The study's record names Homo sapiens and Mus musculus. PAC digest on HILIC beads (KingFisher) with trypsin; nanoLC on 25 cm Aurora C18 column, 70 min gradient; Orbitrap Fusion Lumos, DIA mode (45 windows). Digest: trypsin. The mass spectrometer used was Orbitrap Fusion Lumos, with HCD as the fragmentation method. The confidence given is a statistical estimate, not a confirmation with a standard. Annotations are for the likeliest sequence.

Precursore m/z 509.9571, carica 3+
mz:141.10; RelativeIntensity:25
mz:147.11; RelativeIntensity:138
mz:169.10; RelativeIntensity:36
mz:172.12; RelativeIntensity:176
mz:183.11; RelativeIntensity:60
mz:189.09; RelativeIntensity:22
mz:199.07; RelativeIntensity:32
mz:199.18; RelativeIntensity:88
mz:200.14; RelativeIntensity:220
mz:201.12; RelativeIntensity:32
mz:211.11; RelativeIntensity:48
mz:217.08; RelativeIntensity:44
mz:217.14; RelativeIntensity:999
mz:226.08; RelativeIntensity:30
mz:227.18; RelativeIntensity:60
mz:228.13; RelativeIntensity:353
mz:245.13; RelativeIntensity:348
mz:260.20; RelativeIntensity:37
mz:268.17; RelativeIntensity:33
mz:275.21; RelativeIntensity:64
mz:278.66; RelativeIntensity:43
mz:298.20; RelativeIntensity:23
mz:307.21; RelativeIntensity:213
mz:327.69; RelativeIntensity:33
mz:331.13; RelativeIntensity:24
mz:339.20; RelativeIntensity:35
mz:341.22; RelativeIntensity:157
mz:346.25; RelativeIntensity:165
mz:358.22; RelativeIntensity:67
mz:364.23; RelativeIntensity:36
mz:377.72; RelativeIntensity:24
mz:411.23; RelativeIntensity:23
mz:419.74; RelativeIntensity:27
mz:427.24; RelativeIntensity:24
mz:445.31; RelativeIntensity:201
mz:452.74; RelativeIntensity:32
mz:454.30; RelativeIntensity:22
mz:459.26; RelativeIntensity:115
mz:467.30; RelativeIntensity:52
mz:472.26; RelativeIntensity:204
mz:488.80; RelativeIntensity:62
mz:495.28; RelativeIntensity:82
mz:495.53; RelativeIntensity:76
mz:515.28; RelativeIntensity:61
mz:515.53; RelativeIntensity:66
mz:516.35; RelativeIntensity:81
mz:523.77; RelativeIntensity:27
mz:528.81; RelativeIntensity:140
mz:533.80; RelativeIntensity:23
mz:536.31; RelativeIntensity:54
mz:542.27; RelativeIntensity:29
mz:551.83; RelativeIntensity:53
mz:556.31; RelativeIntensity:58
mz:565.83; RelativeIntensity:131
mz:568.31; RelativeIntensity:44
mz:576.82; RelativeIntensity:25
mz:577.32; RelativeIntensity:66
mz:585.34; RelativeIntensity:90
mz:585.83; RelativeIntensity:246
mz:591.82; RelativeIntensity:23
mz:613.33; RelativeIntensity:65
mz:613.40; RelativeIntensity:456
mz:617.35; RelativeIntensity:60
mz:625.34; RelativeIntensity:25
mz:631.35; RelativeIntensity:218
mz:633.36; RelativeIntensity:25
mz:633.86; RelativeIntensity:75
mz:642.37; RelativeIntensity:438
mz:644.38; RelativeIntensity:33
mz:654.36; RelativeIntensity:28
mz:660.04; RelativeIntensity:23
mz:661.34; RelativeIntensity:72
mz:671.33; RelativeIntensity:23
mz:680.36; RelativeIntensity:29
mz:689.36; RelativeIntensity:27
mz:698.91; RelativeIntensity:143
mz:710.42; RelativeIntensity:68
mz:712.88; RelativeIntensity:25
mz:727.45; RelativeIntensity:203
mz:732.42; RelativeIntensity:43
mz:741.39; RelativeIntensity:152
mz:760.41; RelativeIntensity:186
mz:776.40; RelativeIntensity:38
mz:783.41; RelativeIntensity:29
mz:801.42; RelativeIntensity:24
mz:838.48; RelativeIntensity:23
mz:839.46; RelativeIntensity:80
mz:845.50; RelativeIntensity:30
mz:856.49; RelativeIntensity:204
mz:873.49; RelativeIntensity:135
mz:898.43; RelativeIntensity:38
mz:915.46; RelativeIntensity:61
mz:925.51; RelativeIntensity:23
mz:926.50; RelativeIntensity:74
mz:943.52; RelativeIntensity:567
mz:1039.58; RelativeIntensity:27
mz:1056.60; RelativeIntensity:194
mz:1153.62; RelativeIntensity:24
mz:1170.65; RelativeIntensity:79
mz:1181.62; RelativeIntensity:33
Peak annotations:
y1 147.11
y2 275.21
y3 346.25
y4 445.31
y5 516.35
y6 613.40
y6(2+) 307.21
y7 727.45
y7(2+) 364.23
y8 856.49
y9 943.52
y10 1056.60
y10(2+) 528.81
y11 1170.65
y11(2+) 585.83
y12(2+) 642.37
y13(2+) 698.91
b2 245.13
b3 358.22
b4 472.26
b5 585.34
b7 801.42
b8 915.46
y7-NH3 710.42
y8-H2O 838.48
y8-NH3 839.46
y8-H2O(2+) 419.74
y9-H2O 925.51
y9-NH3 926.50
y10-NH3 1039.58
y11-NH3 1153.62
y11-H2O(2+) 576.82
y11-NH3(2+) 577.32
y12-H2O(2+) 633.36
y12-NH3(2+) 633.86
b5-NH3 568.31
b6-H2O 654.36
b7-H2O 783.41
b8-NH3 898.43
a2 217.14
int(PA-CO) 141.10
int(PA) 169.10
int(LS-H2O) 183.11
int(SE-CO) 189.09
int(SE-H2O) 199.07
int(LL-CO) 199.18
int(AK) 200.14
int(LS) 201.12
int(SE) 217.08
int(LL) 227.18
int(LN) 228.13
int(PAV) 268.17
int(SEN) 331.13
int(PAVA) 339.20
int(LLN) 341.22
int(LLNL) 454.30
int(PAVAK) 467.30
Putative IDs:
  MLLNLSENPAVAKK, confident, 99%
Modified residues: none
Intensity explained: 74%
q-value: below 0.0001
Taxon: Homo sapiens
Order not fixed by the main ion series: none